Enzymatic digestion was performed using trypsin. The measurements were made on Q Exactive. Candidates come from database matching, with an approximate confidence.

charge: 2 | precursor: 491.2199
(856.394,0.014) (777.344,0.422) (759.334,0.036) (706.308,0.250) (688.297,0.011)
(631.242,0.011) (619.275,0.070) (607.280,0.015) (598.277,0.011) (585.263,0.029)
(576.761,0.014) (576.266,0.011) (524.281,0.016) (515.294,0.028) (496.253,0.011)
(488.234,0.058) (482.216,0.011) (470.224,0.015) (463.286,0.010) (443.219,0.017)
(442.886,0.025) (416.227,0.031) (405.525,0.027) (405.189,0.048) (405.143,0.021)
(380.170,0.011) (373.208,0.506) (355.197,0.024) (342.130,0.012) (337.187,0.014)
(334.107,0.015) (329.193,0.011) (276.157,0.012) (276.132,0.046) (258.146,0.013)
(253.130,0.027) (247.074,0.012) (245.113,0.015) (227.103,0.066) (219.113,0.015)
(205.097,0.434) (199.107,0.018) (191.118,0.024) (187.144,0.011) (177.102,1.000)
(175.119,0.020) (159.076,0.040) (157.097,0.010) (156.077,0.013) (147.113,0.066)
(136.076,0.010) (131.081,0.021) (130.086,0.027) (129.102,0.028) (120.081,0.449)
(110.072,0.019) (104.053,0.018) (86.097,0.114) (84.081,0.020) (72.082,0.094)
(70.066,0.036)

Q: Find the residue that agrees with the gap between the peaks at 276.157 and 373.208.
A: The two peaks differ by 97.051; this matches proline (P), residue mass 97.053.

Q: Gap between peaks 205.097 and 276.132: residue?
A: Gap of 71.035 observed, consistent with residue mass 71.037 for alanine (A).

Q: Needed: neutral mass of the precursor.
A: In daltons, 980.425, from (m/z − 1.00728) × 2.

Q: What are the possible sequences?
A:
* GFASMDPEK 0.99

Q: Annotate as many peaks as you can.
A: 70.066 is imm. P, 84.081 is imm. K-NH3, 104.053 is imm. M, 120.081 is imm. F, 129.102 is y(1)-H2O, 130.086 is y(1)-NH3, 131.081 is AS-CO internal, 147.113 is y(1), 159.076 is AS internal, 177.102 is a(2), 191.118 is FA-CO internal, 199.107 is PE-CO internal, 205.097 is b(2), 219.113 is FA internal, 227.103 is PE internal, 247.074 is MD internal, 258.146 is y(2)-H2O, 276.132 is b(3), 276.157 is y(2), 334.107 is SMD internal, 342.130 is DPE internal, 355.197 is y(3)-H2O, 373.208 is y(3), 380.170 is y(7)-H2O++, 405.143 is ASMD internal, 470.224 is y(4)-H2O, 482.216 is precursor-H2O++, 488.234 is y(4), 619.275 is y(5), 688.297 is y(6)-H2O, 706.308 is y(6), 759.334 is y(7)-H2O, 777.344 is y(7)

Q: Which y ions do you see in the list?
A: y1, y2, y3, y4, y5, y6 and y7.

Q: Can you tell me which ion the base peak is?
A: The signal at m/z 177.102 is annotated a(2): the first 2 residues (GF), charge 1+, minus CO.